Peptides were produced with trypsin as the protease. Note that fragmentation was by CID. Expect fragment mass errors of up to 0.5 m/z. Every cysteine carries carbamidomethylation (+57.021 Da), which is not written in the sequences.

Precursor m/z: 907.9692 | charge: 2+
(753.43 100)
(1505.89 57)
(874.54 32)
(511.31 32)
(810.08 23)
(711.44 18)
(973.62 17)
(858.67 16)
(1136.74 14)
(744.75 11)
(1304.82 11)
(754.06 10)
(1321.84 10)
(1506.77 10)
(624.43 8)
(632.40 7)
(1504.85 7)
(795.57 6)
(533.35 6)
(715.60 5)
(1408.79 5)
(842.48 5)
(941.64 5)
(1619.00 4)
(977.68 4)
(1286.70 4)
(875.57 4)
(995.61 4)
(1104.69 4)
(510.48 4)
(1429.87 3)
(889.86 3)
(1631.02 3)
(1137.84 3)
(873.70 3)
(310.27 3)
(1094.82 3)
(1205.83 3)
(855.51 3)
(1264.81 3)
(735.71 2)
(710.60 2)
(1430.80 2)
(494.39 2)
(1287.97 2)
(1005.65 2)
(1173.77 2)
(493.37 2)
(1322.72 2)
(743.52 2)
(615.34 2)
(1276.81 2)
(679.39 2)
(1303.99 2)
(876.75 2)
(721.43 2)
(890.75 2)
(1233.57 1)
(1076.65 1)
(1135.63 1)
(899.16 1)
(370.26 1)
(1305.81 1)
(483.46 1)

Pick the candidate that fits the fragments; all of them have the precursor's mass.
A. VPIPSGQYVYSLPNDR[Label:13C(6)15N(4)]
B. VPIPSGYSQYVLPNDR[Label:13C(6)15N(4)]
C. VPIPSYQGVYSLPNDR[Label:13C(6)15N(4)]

Pick A, VPIPSGQYVYSLPNDR[Label:13C(6)15N(4)]. Matched ions (b and y): 23 for A, 15 for B and 19 for C.

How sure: 0.99
Fragment annotation: {"310.27": "b3", "494.39": "b5", "511.31": "y4", "533.35": "b6-H2O", "624.43": "y5", "711.44": "y6", "744.75": "y13-H2O^2", "753.43": "y13^2", "810.08": "y14^2", "842.48": "b8", "858.67": "y15^2", "874.54": "y7", "875.57": "y7 isotope", "941.64": "b9", "973.62": "y8", "1104.69": "b10", "1136.74": "y9", "1137.84": "y9 isotope", "1264.81": "y10", "1286.70": "b12-H2O", "1304.82": "b12", "1305.81": "b12 isotope", "1321.84": "y11", "1322.72": "y11 isotope", "1408.79": "y12", "1505.89": "y13", "1506.77": "y13 isotope", "1619.00": "y14", "1631.02": "b15"}